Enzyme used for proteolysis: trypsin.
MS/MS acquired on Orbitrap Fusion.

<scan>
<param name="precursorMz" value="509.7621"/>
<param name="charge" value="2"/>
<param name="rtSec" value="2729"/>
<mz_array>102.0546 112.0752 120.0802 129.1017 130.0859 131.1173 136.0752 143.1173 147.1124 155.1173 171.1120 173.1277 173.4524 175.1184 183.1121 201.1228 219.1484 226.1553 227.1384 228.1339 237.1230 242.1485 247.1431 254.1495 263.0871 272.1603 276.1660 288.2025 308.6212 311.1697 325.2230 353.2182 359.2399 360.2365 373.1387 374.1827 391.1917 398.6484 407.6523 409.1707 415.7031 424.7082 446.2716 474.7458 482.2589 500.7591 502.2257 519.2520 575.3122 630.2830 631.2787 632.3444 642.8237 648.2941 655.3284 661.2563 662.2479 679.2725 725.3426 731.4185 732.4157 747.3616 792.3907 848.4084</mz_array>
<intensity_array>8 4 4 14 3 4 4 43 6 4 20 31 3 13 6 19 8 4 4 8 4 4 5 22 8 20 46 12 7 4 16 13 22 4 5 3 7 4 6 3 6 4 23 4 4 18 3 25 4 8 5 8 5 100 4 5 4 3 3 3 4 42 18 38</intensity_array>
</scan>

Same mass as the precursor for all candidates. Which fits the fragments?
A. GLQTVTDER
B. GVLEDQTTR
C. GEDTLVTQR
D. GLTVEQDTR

Pick D, GLTVEQDTR.

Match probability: 0.99
What each peak is:
| m/z | ion |
|---|---|
| 175.1184 | y1 |
| 276.1660 | y2 |
| 391.1917 | y3 |
| 519.2520 | y4 |
| 648.2941 | y5 |
| 747.3616 | y6 |
| 374.1827 | y6²⁺ |
| 848.4084 | y7 |
| 424.7082 | y7²⁺ |
| 171.1120 | b2 |
| 272.1603 | b3 |
| 502.2257 | y4-NH3 |
| 630.2830 | y5-H2O |
| 415.7031 | y7-H2O²⁺ |
| 254.1495 | b3-H2O |
| 353.2182 | b4-H2O |
| 482.2589 | b5-H2O |
| 725.3426 | b7-H2O |
| 143.1173 | a2 |
| 500.7591 | prec-H2O²⁺ |
| 173.1277 | internal TV-CO |
| 183.1121 | internal TV-H2O |
| 201.1228 | internal TV |
| 102.0546 | Imm-E |